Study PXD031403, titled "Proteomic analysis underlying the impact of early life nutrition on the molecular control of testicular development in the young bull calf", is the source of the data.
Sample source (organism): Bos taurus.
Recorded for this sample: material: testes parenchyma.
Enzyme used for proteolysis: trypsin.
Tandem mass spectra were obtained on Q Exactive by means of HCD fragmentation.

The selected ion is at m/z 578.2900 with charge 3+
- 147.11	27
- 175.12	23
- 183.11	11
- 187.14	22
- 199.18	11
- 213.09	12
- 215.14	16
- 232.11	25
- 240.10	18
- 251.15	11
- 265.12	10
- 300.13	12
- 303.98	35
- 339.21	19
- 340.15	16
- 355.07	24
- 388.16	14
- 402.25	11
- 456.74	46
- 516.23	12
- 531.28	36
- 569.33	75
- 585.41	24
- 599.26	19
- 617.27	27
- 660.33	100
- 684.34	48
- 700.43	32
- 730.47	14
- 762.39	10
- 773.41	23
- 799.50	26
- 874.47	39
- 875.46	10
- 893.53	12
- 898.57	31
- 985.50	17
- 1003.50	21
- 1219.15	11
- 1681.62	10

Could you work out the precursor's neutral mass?
1731.848 Da; that is (m/z − 1.00728) times 3.

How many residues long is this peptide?
A total of 14 residues.

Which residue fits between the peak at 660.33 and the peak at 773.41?
The gap is 113.08, which matches leucine or isoleucine (L/I), residue mass 113.08.

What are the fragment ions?
* 175.12 = y1
* 232.11 = a2
* 388.16 = b3
* 402.25 = y3
* 516.23 = b4
* 531.28 = y4
* 599.26 = b5-H2O
* 617.27 = b5
* 660.33 = y5
* 773.41 = y6
* 874.47 = y7
* 985.50 = y8-H2O
* 1003.50 = y8

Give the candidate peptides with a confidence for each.
C(cam)VQQTIETIEENIR 99%
Probable co-eluting peptide: QEVVDLLLAR (2+, m/z 578.34): y5 585.41, y6 700.43, y7 799.50, y8 898.57